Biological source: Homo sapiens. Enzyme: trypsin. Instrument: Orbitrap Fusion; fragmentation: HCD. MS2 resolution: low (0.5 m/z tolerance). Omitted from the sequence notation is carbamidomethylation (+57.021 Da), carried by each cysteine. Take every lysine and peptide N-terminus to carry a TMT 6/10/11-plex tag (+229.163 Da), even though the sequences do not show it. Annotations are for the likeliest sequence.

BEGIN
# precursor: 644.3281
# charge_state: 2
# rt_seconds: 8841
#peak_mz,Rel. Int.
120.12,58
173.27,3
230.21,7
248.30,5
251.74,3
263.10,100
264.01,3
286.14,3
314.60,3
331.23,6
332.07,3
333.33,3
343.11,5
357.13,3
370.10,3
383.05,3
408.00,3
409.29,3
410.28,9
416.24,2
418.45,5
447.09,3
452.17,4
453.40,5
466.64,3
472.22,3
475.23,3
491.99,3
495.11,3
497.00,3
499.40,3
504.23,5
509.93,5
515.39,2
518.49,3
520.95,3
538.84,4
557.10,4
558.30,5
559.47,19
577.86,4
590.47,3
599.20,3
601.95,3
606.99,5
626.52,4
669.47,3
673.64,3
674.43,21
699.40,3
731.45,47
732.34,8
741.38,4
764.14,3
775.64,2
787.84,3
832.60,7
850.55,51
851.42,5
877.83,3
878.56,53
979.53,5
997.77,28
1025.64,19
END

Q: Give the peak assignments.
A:
263.10,y2
410.28,y3
331.23,b1
559.47,b3
674.43,b4
731.45,b5
878.56,b6
1025.64,b7
850.55,a6
120.12,imm(F)
732.34,b5 iso1

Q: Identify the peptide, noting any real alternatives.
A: TLDDGFFPF - fairly high, 95%

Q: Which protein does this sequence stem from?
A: YLP motif-containing protein 1 (YLPM1, P49750), residues 1920 to 1928.

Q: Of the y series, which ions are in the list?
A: y2 and y3.

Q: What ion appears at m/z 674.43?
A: You are looking at b4 at m/z 674.43, which corresponds to the first 4 residues (TLDD), charge 1+.

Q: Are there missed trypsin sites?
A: No missed cleavages.